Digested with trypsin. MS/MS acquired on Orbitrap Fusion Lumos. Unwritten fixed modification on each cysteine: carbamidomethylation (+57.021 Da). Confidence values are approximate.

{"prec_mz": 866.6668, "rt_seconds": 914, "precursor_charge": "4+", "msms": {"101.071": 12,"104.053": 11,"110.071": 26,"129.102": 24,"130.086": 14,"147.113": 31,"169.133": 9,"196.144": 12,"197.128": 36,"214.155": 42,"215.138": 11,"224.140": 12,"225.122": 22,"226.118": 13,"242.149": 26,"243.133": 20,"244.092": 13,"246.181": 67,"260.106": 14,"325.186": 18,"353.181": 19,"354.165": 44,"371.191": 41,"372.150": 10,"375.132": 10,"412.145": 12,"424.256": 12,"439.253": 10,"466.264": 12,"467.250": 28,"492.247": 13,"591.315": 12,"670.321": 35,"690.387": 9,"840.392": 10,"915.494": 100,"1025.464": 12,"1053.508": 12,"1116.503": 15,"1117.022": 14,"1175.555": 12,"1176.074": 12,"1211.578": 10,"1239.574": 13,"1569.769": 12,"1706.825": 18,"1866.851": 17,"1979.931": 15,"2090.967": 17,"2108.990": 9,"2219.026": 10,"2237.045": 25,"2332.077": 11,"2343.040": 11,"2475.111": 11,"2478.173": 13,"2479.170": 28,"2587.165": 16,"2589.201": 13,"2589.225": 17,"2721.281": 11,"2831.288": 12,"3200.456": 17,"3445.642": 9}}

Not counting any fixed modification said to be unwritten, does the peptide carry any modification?
No modification to report.

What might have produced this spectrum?
QLELMQDQGALEQLCHSVMEAHPQVVMDVK, firm

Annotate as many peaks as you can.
{"a1+": 101.071, "imm M": 104.053, "imm H": 110.071, "y1-H2O+": 129.102, "y1-NH3+": 130.086, "y1+": 147.113, "a2+": 214.155, "int(LE-CO)": 215.138, "b2-H2O+": 224.140, "b2-NH3+": 225.122, "int(PQ)": 226.118, "b2+": 242.149, "int(LE)": 243.133, "int(QD)": 244.092, "y2+": 246.181, "int(MQ)": 260.106, "int(PQV)": 325.186, "b3-H2O+": 353.181, "b3-NH3+": 354.165, "b3+": 371.191, "int(QDQ)": 372.150, "int(MQD)": 375.132, "int(PQVV)": 424.256, "b4-H2O+": 466.264, "b4-NH3+": 467.250, "y4+": 492.247, "y5+": 591.315, "int(PQVVMD)": 670.321, "y6+": 690.387, "b7-H2O+": 840.392, "y8+": 915.494, "b9-H2O+": 1025.464, "y20++": 1175.555, "y14+": 1569.769, "y15+": 1706.825, "y16+": 1866.851, "y17+": 1979.931, "y18-NH3+": 2090.967, "y19-H2O+": 2219.026, "y19+": 2237.045, "y22+": 2478.173, "y22+ M+1": 2479.170, "y23-NH3+": 2589.225, "y24+": 2721.281, "y25-H2O+": 2831.288, "b28-H2O+": 3200.456}

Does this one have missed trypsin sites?
Missed cleavages: none.

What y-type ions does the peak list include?
y1, y2, y4, y5, y6, y8, y14, y15, y16, y17, y19, y20, y22 and y24.

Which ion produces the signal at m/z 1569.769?
m/z 1569.769 is labelled y14+, which refers to the last 14 residues (SVMEAHPQVVMDVK), charge 1+.